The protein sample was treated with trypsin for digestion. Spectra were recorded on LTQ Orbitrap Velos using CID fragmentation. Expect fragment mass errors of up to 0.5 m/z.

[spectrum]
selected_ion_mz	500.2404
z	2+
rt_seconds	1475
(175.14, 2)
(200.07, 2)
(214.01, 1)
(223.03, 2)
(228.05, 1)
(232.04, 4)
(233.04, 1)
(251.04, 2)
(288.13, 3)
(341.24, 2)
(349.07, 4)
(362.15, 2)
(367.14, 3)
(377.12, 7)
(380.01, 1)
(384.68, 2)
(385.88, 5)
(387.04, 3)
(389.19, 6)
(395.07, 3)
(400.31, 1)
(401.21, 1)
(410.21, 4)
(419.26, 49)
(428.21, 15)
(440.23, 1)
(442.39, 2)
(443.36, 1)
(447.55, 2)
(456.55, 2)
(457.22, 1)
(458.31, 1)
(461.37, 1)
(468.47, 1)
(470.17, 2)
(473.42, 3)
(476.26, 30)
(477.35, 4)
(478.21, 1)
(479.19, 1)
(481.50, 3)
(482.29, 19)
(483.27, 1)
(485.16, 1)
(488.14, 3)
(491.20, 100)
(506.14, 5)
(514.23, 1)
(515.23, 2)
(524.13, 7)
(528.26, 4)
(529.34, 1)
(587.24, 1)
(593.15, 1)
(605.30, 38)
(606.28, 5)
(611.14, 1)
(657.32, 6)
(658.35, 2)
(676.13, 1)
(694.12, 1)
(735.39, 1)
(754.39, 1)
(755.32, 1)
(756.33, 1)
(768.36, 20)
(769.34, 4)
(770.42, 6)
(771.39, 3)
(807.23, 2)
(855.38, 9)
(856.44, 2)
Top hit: SGSYESTLR
Certainty: confident, 99%
Modifications: none | Calculated monoisotopic mass: 998.4669 Da | Explained intensity: 73% | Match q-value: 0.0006 | Stretches of unproven order: S1-G2
Ions assigned: 175.14 [y1], 232.04 [b3], 288.13 [y2], 367.14 [a4], 377.12 [b4-18], 384.68 [y6^2], 389.19 [y3], 395.07 [b4], 419.26 [y7-18^2], 428.21 [y7^2], 476.26 [y4], 477.35 [y4 iso1], 491.20 [parent-18^2], 506.14 [b5-18], 524.13 [b5], 605.30 [y5], 606.28 [y5 iso1], 768.36 [y6], 769.34 [y6 iso1], 855.38 [y7], 856.44 [y7 iso1]